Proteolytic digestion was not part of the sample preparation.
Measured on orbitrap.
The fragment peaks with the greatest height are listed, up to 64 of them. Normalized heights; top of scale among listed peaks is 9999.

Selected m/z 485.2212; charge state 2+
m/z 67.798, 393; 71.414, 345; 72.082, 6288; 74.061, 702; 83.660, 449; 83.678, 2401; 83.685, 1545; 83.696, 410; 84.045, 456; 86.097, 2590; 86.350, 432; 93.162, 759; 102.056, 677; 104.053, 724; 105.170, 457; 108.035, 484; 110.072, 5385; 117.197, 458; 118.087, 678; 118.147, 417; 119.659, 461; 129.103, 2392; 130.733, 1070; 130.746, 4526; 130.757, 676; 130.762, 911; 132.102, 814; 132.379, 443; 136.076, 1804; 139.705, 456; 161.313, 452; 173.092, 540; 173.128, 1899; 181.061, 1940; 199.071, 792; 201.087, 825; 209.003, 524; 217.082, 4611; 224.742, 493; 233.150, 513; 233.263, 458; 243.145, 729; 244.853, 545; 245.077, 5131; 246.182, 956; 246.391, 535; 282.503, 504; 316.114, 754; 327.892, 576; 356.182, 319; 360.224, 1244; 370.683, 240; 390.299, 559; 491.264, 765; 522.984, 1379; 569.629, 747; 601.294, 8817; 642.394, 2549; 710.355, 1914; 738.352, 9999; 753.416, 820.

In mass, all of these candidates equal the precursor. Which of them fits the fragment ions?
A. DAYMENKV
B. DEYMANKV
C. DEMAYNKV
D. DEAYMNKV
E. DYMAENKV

D
The b and y ions that match come to 3 for A, 4 for B, 4 for C, 6 for D and 3 for E.

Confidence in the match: very strong, 99%
Labelled peaks: 72.082 [imm(V)]; 84.045 [imm(E-H2O)]; 102.056 [imm(E)]; 104.053 [imm(M)]; 118.087 [y1]; 136.076 [imm(Y)]; 217.082 [a2]; 245.077 [b2]; 246.182 [y2]; 316.114 [b3]; 360.224 [y3]; 491.264 [y4]